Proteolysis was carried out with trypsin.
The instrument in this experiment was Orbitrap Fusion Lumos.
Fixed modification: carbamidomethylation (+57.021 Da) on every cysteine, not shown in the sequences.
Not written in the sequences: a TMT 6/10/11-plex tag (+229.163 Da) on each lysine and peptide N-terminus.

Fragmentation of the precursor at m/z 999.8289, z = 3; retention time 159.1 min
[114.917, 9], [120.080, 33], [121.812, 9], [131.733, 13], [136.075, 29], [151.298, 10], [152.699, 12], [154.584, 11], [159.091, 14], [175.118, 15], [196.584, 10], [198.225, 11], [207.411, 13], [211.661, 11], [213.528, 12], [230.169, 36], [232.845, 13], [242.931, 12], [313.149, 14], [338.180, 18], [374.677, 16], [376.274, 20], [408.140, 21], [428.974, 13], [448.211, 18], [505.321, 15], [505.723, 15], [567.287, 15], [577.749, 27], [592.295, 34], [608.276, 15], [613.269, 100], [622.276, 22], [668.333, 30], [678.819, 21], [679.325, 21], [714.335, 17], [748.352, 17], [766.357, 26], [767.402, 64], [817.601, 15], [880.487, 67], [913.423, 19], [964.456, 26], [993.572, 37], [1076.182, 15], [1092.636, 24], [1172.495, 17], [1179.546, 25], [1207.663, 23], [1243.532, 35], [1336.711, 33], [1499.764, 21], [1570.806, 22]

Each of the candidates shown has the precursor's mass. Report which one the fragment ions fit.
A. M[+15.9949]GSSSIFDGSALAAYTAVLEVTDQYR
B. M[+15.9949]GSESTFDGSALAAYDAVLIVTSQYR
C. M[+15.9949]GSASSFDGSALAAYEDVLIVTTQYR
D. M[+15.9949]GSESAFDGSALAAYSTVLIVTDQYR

C, sequence M[+15.9949]GSASSFDGSALAAYEDVLIVTTQYR. Number of matched b and y ions: 2 for A, 2 for B, 18 for C and 3 for D.

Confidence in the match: secure
Peak identities: 880.487 (y7), 767.402 (y6), 993.572 (y8), 230.169 (intact tag), 1243.532 (b11), 592.295 (b4), 1336.711 (y11), 120.080 (F immonium), 668.333 (y5), 136.075 (Y immonium), 964.456 (b8-CH4SO), 766.357 (b6), 1179.546 (b11-CH4SO), 1092.636 (y9), 1207.663 (y10), 1570.806 (y13), 679.325 (b5), 1499.764 (y12), 408.140 (int. YED), 913.423 (b7), 338.180 (y2), 748.352 (b6-H2O), 1172.495 (b10), 567.287 (y4), 175.118 (y1)